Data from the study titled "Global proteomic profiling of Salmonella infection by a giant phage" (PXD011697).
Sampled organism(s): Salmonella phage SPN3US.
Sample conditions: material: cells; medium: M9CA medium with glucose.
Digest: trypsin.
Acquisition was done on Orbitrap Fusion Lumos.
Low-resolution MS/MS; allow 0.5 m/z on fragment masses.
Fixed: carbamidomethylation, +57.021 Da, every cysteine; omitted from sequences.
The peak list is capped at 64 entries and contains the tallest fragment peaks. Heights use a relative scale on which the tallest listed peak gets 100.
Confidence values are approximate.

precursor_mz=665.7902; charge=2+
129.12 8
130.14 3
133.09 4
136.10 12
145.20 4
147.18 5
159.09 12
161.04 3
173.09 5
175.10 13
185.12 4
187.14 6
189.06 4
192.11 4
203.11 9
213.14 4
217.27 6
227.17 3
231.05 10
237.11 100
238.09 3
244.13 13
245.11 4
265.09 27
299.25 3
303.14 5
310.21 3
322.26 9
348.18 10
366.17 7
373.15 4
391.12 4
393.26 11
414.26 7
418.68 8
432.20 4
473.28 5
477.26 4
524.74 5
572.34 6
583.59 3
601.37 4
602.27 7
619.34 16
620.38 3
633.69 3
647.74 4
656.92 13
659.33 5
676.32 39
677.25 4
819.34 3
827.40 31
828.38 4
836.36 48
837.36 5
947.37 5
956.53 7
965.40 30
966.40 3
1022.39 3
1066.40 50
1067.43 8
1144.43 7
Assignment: TYTECGPEAFR
ID confidence: almost certain
Calculated monoisotopic mass: 1329.5660 Da; Source protein: Uncharacterized protein (SPN3US_0030, G5DEC3); Position in protein: 389-399; Protein's organism: Salmonella phage; Observed mass: 1329.566 Da; Order not fixed by the main ion series: T1-Y2, P7-E8
Ion assignments: imm(Y) at 136.10, y1 at 175.10, a2 at 237.11, b2 at 265.09, y5++ at 310.21, y2 at 322.26, b3-H2O at 348.18, b3 at 366.17, y3 at 393.26, y7++ at 418.68, b4-H2O at 477.26, y5-H2O at 601.37, y5-NH3 at 602.27, y5 at 619.34, y5 isotope at 620.38, prec-H2O++ at 656.92, y6-NH3 at 659.33, y6 at 676.32, y6 isotope at 677.25, y7-NH3 at 819.34, y7 at 836.36, y7 isotope at 837.36, y8-H2O at 947.37, y8 at 965.40, y8 isotope at 966.40, y9 at 1066.40, y9 isotope at 1067.43